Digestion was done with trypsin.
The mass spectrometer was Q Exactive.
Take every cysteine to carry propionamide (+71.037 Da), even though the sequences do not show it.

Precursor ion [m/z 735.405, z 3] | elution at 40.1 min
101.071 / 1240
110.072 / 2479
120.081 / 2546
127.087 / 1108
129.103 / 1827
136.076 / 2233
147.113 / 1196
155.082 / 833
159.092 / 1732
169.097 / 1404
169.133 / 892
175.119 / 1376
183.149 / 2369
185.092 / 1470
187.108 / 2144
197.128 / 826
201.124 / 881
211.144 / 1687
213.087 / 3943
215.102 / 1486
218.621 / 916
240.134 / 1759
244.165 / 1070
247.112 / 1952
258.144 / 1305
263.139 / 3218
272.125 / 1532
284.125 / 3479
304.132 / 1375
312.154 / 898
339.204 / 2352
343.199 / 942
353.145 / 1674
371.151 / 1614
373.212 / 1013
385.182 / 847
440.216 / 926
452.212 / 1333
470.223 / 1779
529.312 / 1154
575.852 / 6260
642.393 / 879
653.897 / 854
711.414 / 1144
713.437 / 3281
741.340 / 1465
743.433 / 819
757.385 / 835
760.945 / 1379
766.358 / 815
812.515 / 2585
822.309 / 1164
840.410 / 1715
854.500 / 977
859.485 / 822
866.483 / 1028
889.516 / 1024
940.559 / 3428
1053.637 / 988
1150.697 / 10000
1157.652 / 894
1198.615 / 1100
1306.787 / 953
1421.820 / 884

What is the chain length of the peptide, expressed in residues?
Peptide length = 21 residues.

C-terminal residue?
K = lysine.

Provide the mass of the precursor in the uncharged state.
Mass (neutral) 2203.193 Da, computed as (m/z − 1.00728) × 3.

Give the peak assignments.
147.11 -> y1; 373.21 -> y3; 187.11 -> y3^2+; 529.31 -> y4; 642.39 -> y5; 713.44 -> y6; 940.56 -> y8; 1053.64 -> y9; 1150.70 -> y10; 575.85 -> y10^2+; 1306.79 -> y12; 653.90 -> y12^2+; 1421.82 -> y13; 711.41 -> y13^2+; 760.95 -> y14^2+; 889.52 -> y17^2+; 215.10 -> b2; 312.15 -> b3; 129.10 -> y1-18; 258.14 -> y2-18; 272.13 -> int VDG; 284.13 -> int PDA; 339.20 -> int PIQ; 470.22 -> int PDASV; 101.07 -> imm(Q)

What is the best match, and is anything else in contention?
{"VDPDASVVDGVPIQVALRPEK": "confident"}

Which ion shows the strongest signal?
The m/z 1150.697 peak is y10, meaning the last 10 residues (PIQVALRPEK), charge 1+.